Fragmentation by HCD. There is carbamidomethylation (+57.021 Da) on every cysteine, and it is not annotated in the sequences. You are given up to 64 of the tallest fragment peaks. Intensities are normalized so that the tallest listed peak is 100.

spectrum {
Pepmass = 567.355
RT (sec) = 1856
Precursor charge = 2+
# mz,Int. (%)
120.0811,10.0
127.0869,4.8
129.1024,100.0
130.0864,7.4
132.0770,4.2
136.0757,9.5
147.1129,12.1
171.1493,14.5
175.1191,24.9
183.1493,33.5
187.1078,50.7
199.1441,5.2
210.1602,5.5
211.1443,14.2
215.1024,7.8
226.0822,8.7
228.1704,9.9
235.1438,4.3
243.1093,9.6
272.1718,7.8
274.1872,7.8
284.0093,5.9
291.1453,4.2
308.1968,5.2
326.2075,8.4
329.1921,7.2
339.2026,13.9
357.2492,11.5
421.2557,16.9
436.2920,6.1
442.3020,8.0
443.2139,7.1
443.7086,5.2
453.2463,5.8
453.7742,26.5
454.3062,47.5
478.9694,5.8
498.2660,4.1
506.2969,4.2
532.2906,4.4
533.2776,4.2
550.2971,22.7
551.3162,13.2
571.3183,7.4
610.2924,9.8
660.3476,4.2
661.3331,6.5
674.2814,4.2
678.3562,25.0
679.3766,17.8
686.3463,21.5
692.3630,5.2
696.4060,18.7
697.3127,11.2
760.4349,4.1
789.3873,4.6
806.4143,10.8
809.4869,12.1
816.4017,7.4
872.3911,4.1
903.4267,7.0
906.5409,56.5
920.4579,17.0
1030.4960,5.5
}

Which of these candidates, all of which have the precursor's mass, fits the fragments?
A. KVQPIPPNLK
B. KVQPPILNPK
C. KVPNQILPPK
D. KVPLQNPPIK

Chosen: D (KVPLQNPPIK).

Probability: 99%
Peak annotations:
y1-H2O+	129.1024
y1-NH3+	130.0864
y1+	147.1129
b2-H2O+	210.1602
b2-NH3+	211.1443
b2+	228.1704
b3-NH3+	308.1968
int. PLQ	339.2026
y3+	357.2492
y4-H2O+	436.2920
int. PLQN	453.2463
y8++	453.7742
y4+	454.3062
int. PLQNP	550.2971
y5-NH3+	551.3162
y6-NH3+	679.3766
y6+	696.4060
b7-NH3+	760.4349
y7+	809.4869
y8+	906.5409